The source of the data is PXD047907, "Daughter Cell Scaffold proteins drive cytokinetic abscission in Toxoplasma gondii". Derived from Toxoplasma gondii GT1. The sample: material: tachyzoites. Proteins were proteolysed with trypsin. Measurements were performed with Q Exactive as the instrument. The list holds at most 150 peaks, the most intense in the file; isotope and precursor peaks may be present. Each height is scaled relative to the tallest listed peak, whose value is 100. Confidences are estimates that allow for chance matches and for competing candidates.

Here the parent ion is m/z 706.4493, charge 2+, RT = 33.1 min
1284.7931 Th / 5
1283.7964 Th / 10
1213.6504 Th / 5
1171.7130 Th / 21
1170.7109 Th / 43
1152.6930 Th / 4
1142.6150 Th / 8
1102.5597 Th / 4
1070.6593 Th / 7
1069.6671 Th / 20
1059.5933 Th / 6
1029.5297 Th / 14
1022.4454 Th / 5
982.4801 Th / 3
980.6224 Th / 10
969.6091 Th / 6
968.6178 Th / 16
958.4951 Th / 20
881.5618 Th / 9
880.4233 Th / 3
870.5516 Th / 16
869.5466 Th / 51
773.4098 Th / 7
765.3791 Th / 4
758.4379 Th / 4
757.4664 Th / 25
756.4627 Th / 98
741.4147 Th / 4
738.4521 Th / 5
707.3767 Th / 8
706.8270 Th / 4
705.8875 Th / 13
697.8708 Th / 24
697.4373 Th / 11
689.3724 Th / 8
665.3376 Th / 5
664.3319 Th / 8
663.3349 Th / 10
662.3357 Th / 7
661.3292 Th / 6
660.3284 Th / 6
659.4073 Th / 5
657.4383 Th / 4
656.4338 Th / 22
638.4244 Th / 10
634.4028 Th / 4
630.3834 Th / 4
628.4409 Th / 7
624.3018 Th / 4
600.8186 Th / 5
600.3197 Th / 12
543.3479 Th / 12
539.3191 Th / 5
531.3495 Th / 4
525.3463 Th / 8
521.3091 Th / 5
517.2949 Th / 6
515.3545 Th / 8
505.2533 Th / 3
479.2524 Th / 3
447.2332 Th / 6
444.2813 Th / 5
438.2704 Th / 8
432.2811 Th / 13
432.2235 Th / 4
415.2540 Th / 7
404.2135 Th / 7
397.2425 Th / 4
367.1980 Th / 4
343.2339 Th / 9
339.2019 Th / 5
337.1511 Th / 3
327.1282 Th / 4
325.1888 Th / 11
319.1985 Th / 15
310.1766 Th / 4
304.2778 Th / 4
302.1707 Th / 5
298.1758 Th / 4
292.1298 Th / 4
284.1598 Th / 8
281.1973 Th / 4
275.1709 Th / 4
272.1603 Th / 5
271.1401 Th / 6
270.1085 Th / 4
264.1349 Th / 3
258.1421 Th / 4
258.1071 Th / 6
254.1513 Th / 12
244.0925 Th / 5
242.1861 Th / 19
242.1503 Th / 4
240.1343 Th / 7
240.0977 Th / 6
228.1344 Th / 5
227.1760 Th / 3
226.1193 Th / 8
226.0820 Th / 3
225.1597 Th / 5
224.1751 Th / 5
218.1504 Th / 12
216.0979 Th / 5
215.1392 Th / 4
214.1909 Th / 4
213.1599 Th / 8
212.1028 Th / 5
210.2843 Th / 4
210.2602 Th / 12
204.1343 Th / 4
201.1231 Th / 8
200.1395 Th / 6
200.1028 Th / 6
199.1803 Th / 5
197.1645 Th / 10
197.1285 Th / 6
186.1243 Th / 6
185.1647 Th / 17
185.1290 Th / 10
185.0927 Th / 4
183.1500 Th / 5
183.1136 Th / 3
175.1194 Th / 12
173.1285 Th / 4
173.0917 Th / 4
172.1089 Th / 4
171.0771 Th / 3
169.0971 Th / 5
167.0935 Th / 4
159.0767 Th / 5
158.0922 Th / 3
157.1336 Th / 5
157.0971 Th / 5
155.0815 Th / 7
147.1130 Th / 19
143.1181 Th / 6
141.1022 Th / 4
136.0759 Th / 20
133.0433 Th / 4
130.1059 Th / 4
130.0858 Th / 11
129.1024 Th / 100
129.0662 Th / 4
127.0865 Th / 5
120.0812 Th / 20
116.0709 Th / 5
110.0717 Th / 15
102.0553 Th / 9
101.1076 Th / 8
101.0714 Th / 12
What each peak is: 147.1130: y1; 218.1504: y2; 319.1985: y3; 432.2811: y4; 531.3495: y5; 659.4073: y7; 756.4627: y8; 869.5466: y9; 968.6178: y10; 1069.6671: y11; 1170.7109: y12; 1283.7964: y13; 242.1861: b2; 343.2339: b3; 444.2813: b4; 543.3479: b5; 656.4338: b6; 980.6224: b10; 129.1024: y1-H2O; 130.0858: y1-NH3; 200.1395: y2-H2O; 201.1231: y2-NH3; 302.1707: y3-NH3; 415.2540: y4-NH3; 738.4521: y8-H2O; 1152.6930: y12-H2O; 224.1751: b2-H2O; 225.1597: b2-NH3; 525.3463: b5-H2O; 638.4244: b6-H2O; 397.2425: b8-NH3++; 101.1076: a1; 214.1909: a2; 515.3545: a5; 628.4409: a6; 697.4373: p-H2O++; 101.0714: int GA-CO; 127.0865: int PG-CO; 129.0662: int GA; 155.0815: int PG; 173.0917: int TA; 185.1647: int VL-CO; 197.1285: int LT-H2O; 213.1599: int VL; 215.1392: int LT; 226.1193: int PGA; 228.1344: int GAV; 325.1888: int PGAV; 339.2019: int LPGA; 438.2704: int PGAVL; 539.3191: int PGAVLT; 130.1059: y1-H2O isotope; 657.4383: b6 isotope; 757.4664: y8 isotope; 870.5516: y9 isotope; 1171.7130: y12 isotope; 1284.7931: y13 isotope
Peptide call: KLTTVLPGAVLTAK
Chance of being right: 99%
Monoisotopic mass: 1410.8810 Da
Mass error: +2.2 ppm
Matched intensity: 57%
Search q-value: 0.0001
Organism: Toxoplasma gondii
Observed mass: 1410.884 Da
Stretches of unproven order: G8-A9